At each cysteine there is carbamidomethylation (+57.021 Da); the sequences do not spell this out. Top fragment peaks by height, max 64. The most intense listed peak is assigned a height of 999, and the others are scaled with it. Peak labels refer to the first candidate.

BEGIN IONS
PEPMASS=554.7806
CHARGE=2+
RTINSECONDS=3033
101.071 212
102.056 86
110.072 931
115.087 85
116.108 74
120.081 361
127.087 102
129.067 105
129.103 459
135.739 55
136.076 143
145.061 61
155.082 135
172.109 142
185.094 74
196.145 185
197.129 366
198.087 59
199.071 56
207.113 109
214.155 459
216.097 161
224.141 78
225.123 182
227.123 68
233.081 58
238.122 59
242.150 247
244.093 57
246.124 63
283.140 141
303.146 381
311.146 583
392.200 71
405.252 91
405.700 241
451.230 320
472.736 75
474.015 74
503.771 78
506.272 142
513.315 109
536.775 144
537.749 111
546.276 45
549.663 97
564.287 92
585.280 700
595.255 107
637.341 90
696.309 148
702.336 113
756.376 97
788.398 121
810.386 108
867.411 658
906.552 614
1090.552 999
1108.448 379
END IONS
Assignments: 110.072 immonium H; 585.280 y5+; 867.411 y8+; 214.155 a2+; 303.146 y2+; 120.081 immonium F; 242.150 b2+; 405.700 y7++; 101.071 a1+; 225.123 b2-NH3+; 696.309 y6-NH3+; 506.272 b5-H2O+; 283.140 GPQ internal; 155.082 GP internal; 810.386 y7+; 127.087 GP-CO internal; 224.141 b2-H2O+
Sequence: QLGPQGPQHF
Probability correct: 90%
Not ruled out: none
Mods: none
Formula: C50H73N15O14
Calculated monoisotopic mass: 1107.5461 Da
Error: +0.5 ppm
Bond coverage: 4 of 9
Taxon: Mus musculus
Observed mass: 1107.547 Da

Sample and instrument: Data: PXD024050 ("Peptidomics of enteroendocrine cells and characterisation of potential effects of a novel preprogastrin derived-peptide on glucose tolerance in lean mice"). Biological source: Mus musculus. Protease digestion: not performed. Spectra were acquired on Q Exactive.